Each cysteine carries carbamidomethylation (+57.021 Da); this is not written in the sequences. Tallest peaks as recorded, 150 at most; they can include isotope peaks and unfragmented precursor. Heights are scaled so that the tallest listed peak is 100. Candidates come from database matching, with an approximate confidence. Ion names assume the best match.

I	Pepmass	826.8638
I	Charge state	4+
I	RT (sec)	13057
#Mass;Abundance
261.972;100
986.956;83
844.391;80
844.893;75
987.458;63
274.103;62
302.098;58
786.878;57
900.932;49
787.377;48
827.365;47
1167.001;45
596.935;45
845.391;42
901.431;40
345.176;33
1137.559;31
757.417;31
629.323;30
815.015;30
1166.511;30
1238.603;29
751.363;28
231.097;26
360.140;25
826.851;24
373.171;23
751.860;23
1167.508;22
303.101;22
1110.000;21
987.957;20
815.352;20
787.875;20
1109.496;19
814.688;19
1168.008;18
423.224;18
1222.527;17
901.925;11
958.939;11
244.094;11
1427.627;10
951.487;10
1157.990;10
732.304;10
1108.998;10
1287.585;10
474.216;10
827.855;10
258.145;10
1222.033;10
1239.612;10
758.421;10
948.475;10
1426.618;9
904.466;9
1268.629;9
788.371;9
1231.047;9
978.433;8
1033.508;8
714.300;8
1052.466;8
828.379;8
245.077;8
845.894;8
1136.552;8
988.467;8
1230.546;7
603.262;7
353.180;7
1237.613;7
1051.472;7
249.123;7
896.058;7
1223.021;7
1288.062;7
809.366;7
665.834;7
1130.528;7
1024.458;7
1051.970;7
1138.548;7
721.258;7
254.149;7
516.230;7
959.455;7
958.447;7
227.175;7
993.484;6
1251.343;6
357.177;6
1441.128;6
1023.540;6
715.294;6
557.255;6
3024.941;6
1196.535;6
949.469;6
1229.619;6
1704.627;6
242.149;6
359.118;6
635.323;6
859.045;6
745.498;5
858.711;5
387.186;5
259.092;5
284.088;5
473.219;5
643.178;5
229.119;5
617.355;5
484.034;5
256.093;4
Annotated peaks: 229.119 internal DI | 231.097 internal TE | 242.149 internal LQ | 244.094 internal QD | 245.077 internal DE | 256.093 b3-H2O | 258.145 internal KE | 259.092 internal EE | 274.103 b3 | 345.176 a4 | 357.177 internal LQD | 359.118 internal QDD | 360.140 internal TEE | 373.171 b4 | 387.186 internal EGVT | 474.216 b5 | 603.262 b6 | 629.323 y5 | 714.300 b7-H2O | 732.304 b7 | 751.363 y13(2+) | 751.860 y13(2+) isotope | 757.417 y6 | 758.421 y6 isotope | 786.878 y14(2+) | 787.377 y14(2+) isotope | 787.875 y14(2+) 2nd isotope | 788.371 y14(2+) 3rd isotope | 844.391 y15(2+) | 844.893 y15(2+) isotope | 845.391 y15(2+) 2nd isotope | 845.894 y15(2+) 3rd isotope | 900.932 y16(2+) | 901.431 y16(2+) isotope | 901.925 y16(2+) 2nd isotope | 958.447 y17(2+) | 978.433 y18-NH3(2+) | 986.956 y18(2+) | 987.458 y18(2+) isotope | 987.957 y18(2+) 2nd isotope | 988.467 y18(2+) 3rd isotope | 1051.472 y19(2+) | 1051.970 y19(2+) isotope | 1052.466 y19(2+) 2nd isotope | 1108.998 y20(2+) | 1109.496 y20(2+) isotope | 1110.000 y20(2+) 2nd isotope | 1157.990 y21-NH3(2+) | 1166.511 y21(2+) | 1222.033 y22-NH3(2+) | 1222.527 y22-NH3(2+) isotope | 1223.021 y22-NH3(2+) 2nd isotope | 1230.546 y22(2+) | 1231.047 y22(2+) isotope
Suggested sequence: SEGVTEELQDDEGDIDAGDEAKEDKPRDEL [firm]
PTMs: none | Chemical formula: C133H210N36O62 | Monoisotopic mass: 3303.4386 Da | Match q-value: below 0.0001 | Protein match: Protein disulfide-isomerase (TRIADDRAFT_52862, B3RMN2) | Neutral mass: 3303.426 Da | Order not shown by the fragments: S1-G3, G18-D24, P26-L30
Probable second peptide in the scan: DADLTDANATAAVFEK, charge 2, m/z 826.40; its peaks: 302.098 b3 | 423.224 y3 | 516.230 b5 | 1136.552 y11

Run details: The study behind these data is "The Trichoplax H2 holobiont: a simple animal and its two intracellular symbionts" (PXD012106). The sample originates from Trichoplax sp. H2. Conditions of this sample: material: whole animals. The proteins were cleaved with trypsin. Run on Q Exactive, fragmented with HCD.